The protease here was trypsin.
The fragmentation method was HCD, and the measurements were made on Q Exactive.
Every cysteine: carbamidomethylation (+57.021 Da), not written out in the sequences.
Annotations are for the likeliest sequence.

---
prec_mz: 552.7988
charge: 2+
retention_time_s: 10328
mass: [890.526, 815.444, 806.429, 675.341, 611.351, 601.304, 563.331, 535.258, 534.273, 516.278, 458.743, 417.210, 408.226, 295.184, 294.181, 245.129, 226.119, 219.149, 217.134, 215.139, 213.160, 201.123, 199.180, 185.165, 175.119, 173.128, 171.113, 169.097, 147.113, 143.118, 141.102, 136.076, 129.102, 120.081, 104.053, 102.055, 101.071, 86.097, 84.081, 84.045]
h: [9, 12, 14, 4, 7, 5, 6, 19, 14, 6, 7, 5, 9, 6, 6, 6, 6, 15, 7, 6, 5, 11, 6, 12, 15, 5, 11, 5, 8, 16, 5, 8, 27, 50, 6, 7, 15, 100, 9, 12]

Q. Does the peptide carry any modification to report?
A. No, there is none to report.

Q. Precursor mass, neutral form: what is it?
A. Mass (neutral) 1103.583 Da, computed as (m/z − 1.00728) × 2.

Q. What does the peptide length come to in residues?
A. Residues: 9.

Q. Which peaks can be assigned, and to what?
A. 175.119 is y1+ | 563.331 is y4+ | 806.429 is y6+ | 171.113 is b2+ | 143.118 is a2+ | 84.045 is Q-NH3 immonium | 86.097 is L/I immonium | 101.071 is Q immonium | 120.081 is F immonium

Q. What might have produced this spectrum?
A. GLQGWFLQR
Match confidence: 95%
Competing matches: none